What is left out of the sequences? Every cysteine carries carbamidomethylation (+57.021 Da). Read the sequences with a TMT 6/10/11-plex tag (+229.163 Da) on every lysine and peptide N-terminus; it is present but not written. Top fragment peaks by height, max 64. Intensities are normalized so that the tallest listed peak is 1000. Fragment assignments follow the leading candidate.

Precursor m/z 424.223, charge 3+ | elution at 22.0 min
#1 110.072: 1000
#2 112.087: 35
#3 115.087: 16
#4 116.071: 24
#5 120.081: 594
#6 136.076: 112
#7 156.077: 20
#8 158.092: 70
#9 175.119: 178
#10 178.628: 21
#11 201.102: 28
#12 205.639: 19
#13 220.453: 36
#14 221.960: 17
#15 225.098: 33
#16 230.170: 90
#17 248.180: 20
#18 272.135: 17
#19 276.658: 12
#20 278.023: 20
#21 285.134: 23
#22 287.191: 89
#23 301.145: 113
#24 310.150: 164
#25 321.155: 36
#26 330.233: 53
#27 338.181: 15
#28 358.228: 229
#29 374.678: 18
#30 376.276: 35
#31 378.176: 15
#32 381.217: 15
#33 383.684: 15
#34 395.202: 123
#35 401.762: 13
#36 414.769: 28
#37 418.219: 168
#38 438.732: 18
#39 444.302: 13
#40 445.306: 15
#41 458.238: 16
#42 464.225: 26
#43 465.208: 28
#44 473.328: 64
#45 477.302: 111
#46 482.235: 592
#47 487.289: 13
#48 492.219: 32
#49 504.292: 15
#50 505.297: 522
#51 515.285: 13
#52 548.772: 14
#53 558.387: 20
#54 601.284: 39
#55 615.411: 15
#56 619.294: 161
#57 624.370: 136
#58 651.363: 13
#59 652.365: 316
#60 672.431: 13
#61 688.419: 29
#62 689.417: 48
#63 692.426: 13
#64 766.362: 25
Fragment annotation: 175.119 [y(1)] | 338.181 [y(2)] | 395.202 [y(3)] | 482.235 [y(4)] | 619.294 [y(5)] | 310.150 [y(5)++] | 766.362 [y(6)] | 383.684 [y(6)++] | 287.191 [b(1)] | 358.228 [b(2)] | 505.297 [b(3)] | 652.365 [b(4)] | 438.732 [b(6)++] | 548.772 [b(8)++] | 158.092 [y(1)-NH3] | 321.155 [y(2)-NH3] | 378.176 [y(3)-NH3] | 464.225 [y(4)-H2O] | 465.208 [y(4)-NH3] | 601.284 [y(5)-H2O] | 301.145 [y(5)-H2O++] | 374.678 [y(6)-H2O++] | 487.289 [b(3)-H2O] | 458.238 [b(7)-H2O++] | 330.233 [a(2)] | 477.302 [a(3)] | 624.370 [a(4)] | 418.219 [p-H2O+++] | 225.098 [int. HS] | 285.134 [int. FH] | 110.072 [imm(H)] | 112.087 [imm(R-NH3)] | 120.081 [imm(F)] | 136.076 [imm(Y)] | 230.170 [intact tag]
Candidate sequences: {"GAFFHSGYR": "99%"}
Chemical formula: C57[13C]4H84N15[15N]O14
Cleavages seen: 8 of 8
Neutral mass: 1269.647 Da

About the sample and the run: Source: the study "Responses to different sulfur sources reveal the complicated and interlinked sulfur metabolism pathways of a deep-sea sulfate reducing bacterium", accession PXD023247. The sample comes from Oceanidesulfovibrio marinus. Recorded for this sample: run type: fraction series; strain: CS1; material: cells. For digestion, trypsin was used. The instrument in this experiment was Q Exactive Plus; ions were fragmented by HCD.